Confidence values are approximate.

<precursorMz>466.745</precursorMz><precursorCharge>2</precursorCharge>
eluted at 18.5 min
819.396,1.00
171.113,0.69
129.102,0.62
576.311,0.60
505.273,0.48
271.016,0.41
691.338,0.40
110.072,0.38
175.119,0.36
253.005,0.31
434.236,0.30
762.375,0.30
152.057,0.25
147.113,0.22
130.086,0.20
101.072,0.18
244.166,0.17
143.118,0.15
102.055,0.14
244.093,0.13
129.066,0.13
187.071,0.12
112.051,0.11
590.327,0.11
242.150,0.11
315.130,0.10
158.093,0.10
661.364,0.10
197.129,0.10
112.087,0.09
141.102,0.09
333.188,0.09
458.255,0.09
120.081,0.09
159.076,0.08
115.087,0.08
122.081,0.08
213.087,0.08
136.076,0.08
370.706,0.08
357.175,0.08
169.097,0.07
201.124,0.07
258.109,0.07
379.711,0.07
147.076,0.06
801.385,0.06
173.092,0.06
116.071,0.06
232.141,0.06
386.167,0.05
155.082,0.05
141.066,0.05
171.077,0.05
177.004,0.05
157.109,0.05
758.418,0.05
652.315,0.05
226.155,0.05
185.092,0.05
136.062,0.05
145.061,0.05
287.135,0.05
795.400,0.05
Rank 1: IGADAATTGR
Match confidence: 99%
Mods: none; Explained intensity: 56%; Species: Macrostomum lignano; Precursor neutral mass: 931.475 Da; Residues whose order the peaks leave open: none
Peak annotations: 101.072 is int(GA-CO), 112.087 is R-NH3 immonium, 129.066 is int(GA), 141.066 is int(TG-H2O), 143.118 is a2, 155.082 is int(AT-H2O), 157.109 is y1-H2O, 158.093 is y1-NH3, 159.076 is int(TG), 171.113 is b2, 173.092 is int(AT), 175.119 is y1, 187.071 is int(AD), 232.141 is y2, 242.150 is b3, 244.093 is int(GAD), 258.109 is int(ADA), 315.130 is int(GADA), 333.188 is y3, 357.175 is b4, 434.236 is y4, 505.273 is y5, 576.311 is y6, 691.338 is y7, 762.375 is y8, 801.385 is y9-H2O, 819.396 is y9

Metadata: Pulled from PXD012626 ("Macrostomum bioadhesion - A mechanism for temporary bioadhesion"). The biological source of the sample is Macrostomum lignano. Proteins were proteolysed with trypsin. Spectra were recorded on Q Exactive using HCD fragmentation.